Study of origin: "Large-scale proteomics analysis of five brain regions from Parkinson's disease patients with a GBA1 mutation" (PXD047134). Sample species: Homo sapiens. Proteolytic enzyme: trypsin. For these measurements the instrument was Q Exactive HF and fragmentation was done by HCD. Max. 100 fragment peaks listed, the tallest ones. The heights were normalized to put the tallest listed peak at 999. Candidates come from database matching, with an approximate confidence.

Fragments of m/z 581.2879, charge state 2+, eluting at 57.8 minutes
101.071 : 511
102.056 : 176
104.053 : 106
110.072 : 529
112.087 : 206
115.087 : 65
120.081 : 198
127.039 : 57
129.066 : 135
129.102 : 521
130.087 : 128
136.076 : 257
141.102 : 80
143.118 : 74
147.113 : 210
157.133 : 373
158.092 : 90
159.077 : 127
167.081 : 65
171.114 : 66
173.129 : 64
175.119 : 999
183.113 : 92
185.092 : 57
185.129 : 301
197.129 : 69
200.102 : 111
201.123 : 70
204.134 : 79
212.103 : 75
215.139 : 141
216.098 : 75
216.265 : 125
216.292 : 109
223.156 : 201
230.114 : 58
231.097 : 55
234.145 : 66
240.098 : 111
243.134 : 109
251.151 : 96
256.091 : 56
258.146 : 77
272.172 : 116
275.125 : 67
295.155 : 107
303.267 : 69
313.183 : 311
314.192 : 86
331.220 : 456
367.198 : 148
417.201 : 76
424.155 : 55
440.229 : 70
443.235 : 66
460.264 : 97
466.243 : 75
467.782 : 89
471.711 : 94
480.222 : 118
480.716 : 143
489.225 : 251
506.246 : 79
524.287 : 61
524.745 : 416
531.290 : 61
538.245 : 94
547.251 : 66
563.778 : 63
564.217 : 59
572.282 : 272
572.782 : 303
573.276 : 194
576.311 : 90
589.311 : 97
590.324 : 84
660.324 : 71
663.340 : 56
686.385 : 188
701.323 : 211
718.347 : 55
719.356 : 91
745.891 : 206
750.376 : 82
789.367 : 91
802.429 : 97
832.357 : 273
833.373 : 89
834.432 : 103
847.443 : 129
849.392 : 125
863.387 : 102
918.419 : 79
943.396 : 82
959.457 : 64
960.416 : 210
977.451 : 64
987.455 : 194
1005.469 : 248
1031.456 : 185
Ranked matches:
1) LAQMEEERR, probability 0.99
Calculated mass: 1160.5608 Da
Precursor mass error: +0.4 ppm
Source protein: Septin-7 (SEPTIN7, Q16181)
Position in protein: 336-344
Taxon: Homo sapiens
Neutral mass: 1160.561 Da
Cleavage: one end was not made by the enzyme
Order taken from the database: none
Peak identities:
101.071	Imm-Q
102.056	Imm-E
104.053	Imm-M
112.087	Imm-R-NH3
157.133	a2
158.092	y1-NH3
175.119	y1
185.129	b2
200.102	int. AQ
295.155	y4 2+
313.183	b3
314.192	y2-NH3
331.220	y2
443.235	y3-NH3
460.264	y3
480.222	y7-H2O 2+
480.716	y7-NH3 2+
489.225	y7 2+
524.745	y8 2+
572.282	p-H2O 2+
572.782	p-NH3 2+
573.276	b5
589.311	y4
701.323	y5-NH3
718.347	y5
832.357	y6-NH3
849.392	y6
959.457	a8
960.416	y7-NH3
977.451	y7
987.455	b8
1031.456	y8-NH3